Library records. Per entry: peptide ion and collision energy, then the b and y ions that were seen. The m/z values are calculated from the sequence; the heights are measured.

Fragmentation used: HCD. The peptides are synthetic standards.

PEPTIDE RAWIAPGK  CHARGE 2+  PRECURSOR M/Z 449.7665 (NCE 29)
147.113 | 19 y1
204.134 | 18 y2
228.146 | 1 b2
264.158 | 1 b4^2
299.677 | 2 b5^2
301.187 | 76 y3
372.224 | 11 y4
414.225 | 4 b3
527.309 | 25 b4
598.346 | 100 b5
742.425 | 1 y7
752.420 | 20 b7

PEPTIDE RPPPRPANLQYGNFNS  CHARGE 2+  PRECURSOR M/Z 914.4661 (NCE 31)
220.093 | 7 y2
254.161 | 68 b2
500.296 | 10 b9^2
564.325 | 12 b10^2
604.368 | 12 b5
645.857 | 15 b11^2
674.368 | 15 b12^2
731.389 | 27 b13^2
787.889 | 16 y14^2
804.923 | 22 b14^2
836.416 | 52 y15^2
861.945 | 100 b15^2
886.501 | 7 b8
942.432 | 7 y8
1224.564 | 10 y11
1477.718 | 12 y13
1574.771 | 62 y14
1671.824 | 94 y15

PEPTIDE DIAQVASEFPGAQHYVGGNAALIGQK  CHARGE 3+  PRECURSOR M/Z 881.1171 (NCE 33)
147.113 | 17 y1
229.118 | 99 b2
275.171 | 11 y2
300.155 | 48 b3
332.193 | 68 y3
428.214 | 52 b4
445.277 | 37 y4
527.282 | 25 b5
558.361 | 15 y5
598.320 | 6 b6
629.398 | 7 y6
664.359 | 5 y13^2
700.435 | 6 y7
763.907 | 4 y15^2
792.418 | 6 y16^2
840.944 | 100 y17^2
871.500 | 6 y9
914.479 | 34 y18^2
928.521 | 38 y10
979.000 | 5 y19^2
1022.516 | 32 y20^2
1027.589 | 23 y11
1058.035 | 49 y21^2
1058.515 | 59 b10
1107.569 | 23 y22^2
1190.653 | 25 y12
1327.712 | 18 y13
1455.770 | 5 y14
1680.882 | 9 y17

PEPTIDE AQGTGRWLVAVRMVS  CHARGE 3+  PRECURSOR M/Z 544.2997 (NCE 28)
106.050 | 6 y1
200.103 | 15 b2
205.118 | 1 y2
257.124 | 2 b3
358.172 | 1 b4
435.733 | 2 b8^2
485.267 | 1 b9^2
492.260 | 1 y4
591.328 | 5 y5
637.364 | 5 y11^2
662.365 | 13 y6
687.887 | 6 y12^2
713.890 | 1 b13^2
716.398 | 100 y13^2
761.434 | 8 y7
763.425 | 3 b14^2
780.427 | 3 y14^2
870.458 | 4 b8

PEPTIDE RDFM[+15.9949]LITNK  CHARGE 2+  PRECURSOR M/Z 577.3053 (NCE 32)
147.113 | 58 y1
261.156 | 78 y2
272.135 | 12 b2
283.623 | 26 b4^2
340.165 | 10 b5^2
362.203 | 81 y3
396.707 | 4 b6^2
419.204 | 9 b3
447.231 | 30 b7^2
475.287 | 9 y4
504.253 | 2 b8^2
566.239 | 55 b4
588.372 | 5 y5
679.323 | 99 b5
792.407 | 100 b6
882.475 | 4 y7
893.455 | 56 b7
1007.498 | 33 b8

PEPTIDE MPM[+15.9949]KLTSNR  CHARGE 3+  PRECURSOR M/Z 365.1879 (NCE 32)
175.119 | 19 y1
229.101 | 1 b2
289.162 | 10 y2
359.714 | 13 y6^2
376.136 | 1 b3
376.194 | 45 y3
433.232 | 23 y7^2
460.222 | 6 b8^2
477.242 | 93 y4
481.758 | 23 y8^2
590.326 | 100 y5
718.421 | 90 y6
865.456 | 8 y7

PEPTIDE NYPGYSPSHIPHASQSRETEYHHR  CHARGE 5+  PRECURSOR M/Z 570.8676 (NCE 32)
175.119 | 10 y1
278.114 | 10 b2
546.589 | 21 y13^3
578.940 | 41 y14^3
612.300 | 3 y4
616.635 | 4 y15^3
662.321 | 3 y16^3
691.332 | 6 y17^3
715.332 | 12 y11^2
723.683 | 23 y18^3
750.851 | 28 y12^2
752.693 | 15 y19^3
807.048 | 4 y20^3
819.380 | 10 y13^2
826.055 | 18 y21^3
867.906 | 100 y14^2
924.448 | 5 y15^2
1036.494 | 4 y17^2

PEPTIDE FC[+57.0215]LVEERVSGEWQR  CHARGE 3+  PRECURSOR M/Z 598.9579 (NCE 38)
175.119 | 40 y1
245.132 | 4 y3^2
303.178 | 4 y2
308.106 | 30 b2
421.190 | 3 b3
489.257 | 15 y3
509.265 | 18 y8^2
573.786 | 45 y9^2
638.307 | 25 y10^2
675.321 | 5 y5
687.842 | 48 y11^2
744.384 | 100 y12^2
762.353 | 16 y6
824.399 | 45 y13^2
861.421 | 12 y7